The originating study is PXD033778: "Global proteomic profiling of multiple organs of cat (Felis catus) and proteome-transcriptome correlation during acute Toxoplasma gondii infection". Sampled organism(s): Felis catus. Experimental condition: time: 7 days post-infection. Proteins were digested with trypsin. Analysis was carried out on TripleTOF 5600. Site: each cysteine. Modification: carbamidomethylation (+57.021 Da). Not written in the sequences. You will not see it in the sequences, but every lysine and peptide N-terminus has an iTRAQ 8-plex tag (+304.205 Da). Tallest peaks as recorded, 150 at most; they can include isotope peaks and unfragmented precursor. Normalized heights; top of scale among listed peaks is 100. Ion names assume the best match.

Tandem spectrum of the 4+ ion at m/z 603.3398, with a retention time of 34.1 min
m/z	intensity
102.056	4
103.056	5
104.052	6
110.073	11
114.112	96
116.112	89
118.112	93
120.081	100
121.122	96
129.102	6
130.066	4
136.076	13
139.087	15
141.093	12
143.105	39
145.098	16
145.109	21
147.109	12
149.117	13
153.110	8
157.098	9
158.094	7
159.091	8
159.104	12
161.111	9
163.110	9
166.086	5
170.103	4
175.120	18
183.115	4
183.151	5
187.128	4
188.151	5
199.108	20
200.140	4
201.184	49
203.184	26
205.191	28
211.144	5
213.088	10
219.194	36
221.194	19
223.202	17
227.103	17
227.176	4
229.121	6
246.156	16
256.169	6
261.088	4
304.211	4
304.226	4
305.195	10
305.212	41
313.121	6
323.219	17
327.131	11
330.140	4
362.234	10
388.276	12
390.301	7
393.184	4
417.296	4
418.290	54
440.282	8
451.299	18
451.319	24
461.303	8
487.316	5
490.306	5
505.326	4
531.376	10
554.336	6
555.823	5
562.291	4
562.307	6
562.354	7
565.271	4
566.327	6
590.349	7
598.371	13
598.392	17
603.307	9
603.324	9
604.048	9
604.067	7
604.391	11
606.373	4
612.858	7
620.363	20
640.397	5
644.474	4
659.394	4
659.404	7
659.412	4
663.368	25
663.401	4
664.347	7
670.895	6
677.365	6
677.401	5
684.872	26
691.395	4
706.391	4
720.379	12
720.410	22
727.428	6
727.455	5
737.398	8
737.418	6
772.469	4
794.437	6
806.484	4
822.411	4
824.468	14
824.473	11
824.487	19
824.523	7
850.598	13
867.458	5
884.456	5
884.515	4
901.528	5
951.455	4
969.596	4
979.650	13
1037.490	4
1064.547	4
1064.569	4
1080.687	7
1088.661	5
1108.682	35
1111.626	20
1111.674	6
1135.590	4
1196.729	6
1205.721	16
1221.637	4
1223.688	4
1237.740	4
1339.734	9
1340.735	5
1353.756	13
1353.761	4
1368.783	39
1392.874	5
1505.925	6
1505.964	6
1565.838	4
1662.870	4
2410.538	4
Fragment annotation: {"114.112": "tag reporter", "121.122": "tag reporter", "118.112": "tag reporter", "116.112": "tag reporter", "418.290": "b_1", "305.212": "cleaved tag", "1368.783": "b_6", "1108.682": "b_4", "720.410": "b_7++", "620.363": "b_5++", "824.487": "y_4", "598.392": "y_2", "850.598": "b_2", "979.650": "b_3", "390.301": "a_1", "1080.687": "a_4", "727.428": "y_3", "104.052": "imm(M)", "166.086": "y_1", "102.056": "imm(E)", "417.296": "b_2-NH3++", "806.484": "y_4-H2O"}
Sequence: IKEEMEAFPEKF - 99%
Modified residues: only the fixed ones
Formula: C90[13C]21H176N23[15N]3O30S
Theoretical neutral mass: 2409.3382 Da
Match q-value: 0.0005
Protein: Proteasome assembly chaperone 4 (A0ABI7ZN38)
Residues: 145-156
Taxon: Felis catus
Order not shown by the fragments: none